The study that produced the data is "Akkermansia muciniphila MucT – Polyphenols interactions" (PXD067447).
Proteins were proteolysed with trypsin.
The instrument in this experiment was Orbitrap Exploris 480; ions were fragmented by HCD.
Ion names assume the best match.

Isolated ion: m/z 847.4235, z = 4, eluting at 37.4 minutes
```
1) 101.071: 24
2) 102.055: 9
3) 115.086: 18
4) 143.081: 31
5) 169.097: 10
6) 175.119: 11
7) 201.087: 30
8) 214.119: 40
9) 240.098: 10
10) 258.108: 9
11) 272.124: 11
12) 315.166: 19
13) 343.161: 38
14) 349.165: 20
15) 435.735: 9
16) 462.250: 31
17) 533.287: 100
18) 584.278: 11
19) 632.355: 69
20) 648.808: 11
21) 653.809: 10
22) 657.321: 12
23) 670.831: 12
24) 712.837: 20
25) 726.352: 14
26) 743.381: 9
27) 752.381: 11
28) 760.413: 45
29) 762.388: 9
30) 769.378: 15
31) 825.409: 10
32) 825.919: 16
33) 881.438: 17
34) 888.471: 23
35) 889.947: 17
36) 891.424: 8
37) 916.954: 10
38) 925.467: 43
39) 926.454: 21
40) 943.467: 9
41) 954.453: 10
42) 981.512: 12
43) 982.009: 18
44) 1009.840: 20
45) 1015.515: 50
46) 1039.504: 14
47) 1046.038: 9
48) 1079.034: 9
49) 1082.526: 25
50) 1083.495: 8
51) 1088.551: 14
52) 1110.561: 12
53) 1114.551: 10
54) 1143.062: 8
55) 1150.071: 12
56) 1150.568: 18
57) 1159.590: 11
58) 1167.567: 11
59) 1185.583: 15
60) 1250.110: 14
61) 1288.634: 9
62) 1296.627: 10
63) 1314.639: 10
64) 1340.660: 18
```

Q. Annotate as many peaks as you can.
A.
Q immonium 101.071
E immonium 102.055
a(2) 115.086
b(2) 143.081
y(1) 175.119
AE internal 201.087
b(3) 214.119
QE-H2O internal 240.098
QE internal 258.108
AAE internal 272.124
a(4) 315.166
b(4) 343.161
y(2) 349.165
y(3) 462.250
y(4) 533.287
y(5) 632.355
b(12) 2+ 648.808
b(13) 2+ 712.837
y(6)-NH3 743.381
y(13) 2+ 752.381
y(6) 760.413
b(14) 2+ 769.378
y(14) 2+ 825.919
y(15)-NH3 2+ 881.438
y(7) 888.471
y(15) 2+ 889.947
y(16)-NH3 2+ 916.954
y(16) 2+ 925.467
y(17) 2+ 982.009
y(26) 3+ 1015.515
b(10) 1039.504
y(18) 2+ 1046.038
y(9) 1088.551
y(19) 2+ 1110.561
b(20) 2+ 1114.551
b(21) 2+ 1150.071
b(21) 2+ isotope 1150.568
y(10) 1159.590
b(11) 1167.567
b(22) 2+ 1185.583
b(23) 2+ 1250.110
y(11) 1288.634

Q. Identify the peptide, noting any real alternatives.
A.
1. AAAEPDNKELQEQLAQFSKEAAEQQVALC(pam)R (0.90)

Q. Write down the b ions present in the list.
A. b2, b3, b4, b10, b11, b12, b13, b14, b20, b21, b22 and b23.

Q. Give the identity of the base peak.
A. You are looking at y(4) at m/z 533.287, which corresponds to the last 4 residues (ALCR), charge 1+.

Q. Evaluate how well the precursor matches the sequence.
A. With a calculated m/z of 847.4216, the error comes to +2.3 ppm.

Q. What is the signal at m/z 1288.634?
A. The annotation at m/z 1288.634 is y(11), which stands for the last 11 residues (EAAEQQVALCR), charge 1+.